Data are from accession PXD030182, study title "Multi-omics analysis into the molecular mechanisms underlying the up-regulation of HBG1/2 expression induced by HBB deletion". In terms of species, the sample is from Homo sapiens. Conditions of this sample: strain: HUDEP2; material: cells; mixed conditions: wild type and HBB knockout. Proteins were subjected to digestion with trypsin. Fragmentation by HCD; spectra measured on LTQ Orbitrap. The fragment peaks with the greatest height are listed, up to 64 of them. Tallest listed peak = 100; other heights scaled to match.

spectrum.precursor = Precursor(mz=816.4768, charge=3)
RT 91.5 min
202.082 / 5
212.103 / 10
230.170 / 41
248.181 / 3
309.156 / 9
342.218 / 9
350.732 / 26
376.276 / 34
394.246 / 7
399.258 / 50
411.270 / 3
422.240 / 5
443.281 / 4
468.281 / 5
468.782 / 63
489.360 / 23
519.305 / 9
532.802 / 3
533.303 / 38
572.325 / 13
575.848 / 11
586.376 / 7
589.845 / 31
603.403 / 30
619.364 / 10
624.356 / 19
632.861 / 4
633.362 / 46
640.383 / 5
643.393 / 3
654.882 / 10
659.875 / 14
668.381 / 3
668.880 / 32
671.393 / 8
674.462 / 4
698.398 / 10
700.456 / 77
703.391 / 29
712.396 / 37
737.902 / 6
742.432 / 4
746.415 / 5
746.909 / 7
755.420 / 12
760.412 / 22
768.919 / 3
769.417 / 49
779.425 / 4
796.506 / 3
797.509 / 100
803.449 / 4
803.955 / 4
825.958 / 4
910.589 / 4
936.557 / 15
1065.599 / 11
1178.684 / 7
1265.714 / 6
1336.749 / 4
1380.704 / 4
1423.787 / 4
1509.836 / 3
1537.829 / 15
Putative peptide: [TMT6plex]-SK[TMT6plex]FDELSASNLPPNLK[TMT6plex] (prob. 99%)
Formula: C102[13C]12H186N23[15N]3O32; Intensity explained: 84%; Bonds covered: 14 of 15; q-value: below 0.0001; Organism: Homo sapiens; Neutral mass: 2446.409 Da
Matched peaks:
202.082 / 5 [internal SN]
212.103 / 10 [internal PN]
230.170 / 41 [intact tag]
248.181 / 3 [?]
309.156 / 9 [internal PPN]
342.218 / 9 [y4-NH3++]
350.732 / 26 [y4++]
376.276 / 34 [y1+]
394.246 / 7 [?]
399.258 / 50 [y5++]
411.270 / 3 [b3++]
422.240 / 5 [internal NLPP]
443.281 / 4 [?]
468.281 / 5 [?]
468.782 / 63 [b4++]
489.360 / 23 [y2+]
519.305 / 9 [?]
532.802 / 3 [?]
533.303 / 38 [b5++]
572.325 / 13 [?]
575.848 / 11 [?]
586.376 / 7 [y3-NH3+]
589.845 / 31 [b6++]
603.403 / 30 [y3+]
619.364 / 10 [?]
624.356 / 19 [b7-H2O++]
632.861 / 4 [?]
633.362 / 46 [b7++]
640.383 / 5 [?]
643.393 / 3 [?]
654.882 / 10 [?]
659.875 / 14 [b8-H2O++]
668.381 / 3 [?]
668.880 / 32 [b8++]
671.393 / 8 [?]
674.462 / 4 [b2+]
698.398 / 10 [?]
700.456 / 77 [y4+]
703.391 / 29 [b9-H2O++]
712.396 / 37 [b9++]
737.902 / 6 [?]
742.432 / 4 [?]
746.415 / 5 [?]
746.909 / 7 [?]
755.420 / 12 [?]
760.412 / 22 [b10-H2O++]
768.919 / 3 [?]
769.417 / 49 [b10++]
779.425 / 4 [?]
796.506 / 3 [?]
797.509 / 100 [y5+]
803.449 / 4 [?]
803.955 / 4 [?]
825.958 / 4 [b11++]
910.589 / 4 [y6+]
936.557 / 15 [b4+]
1065.599 / 11 [b5+]
1178.684 / 7 [b6+]
1265.714 / 6 [b7+]
1336.749 / 4 [b8+]
1380.704 / 4 [?]
1423.787 / 4 [b9+]
1509.836 / 3 [a10+]
1537.829 / 15 [b10+]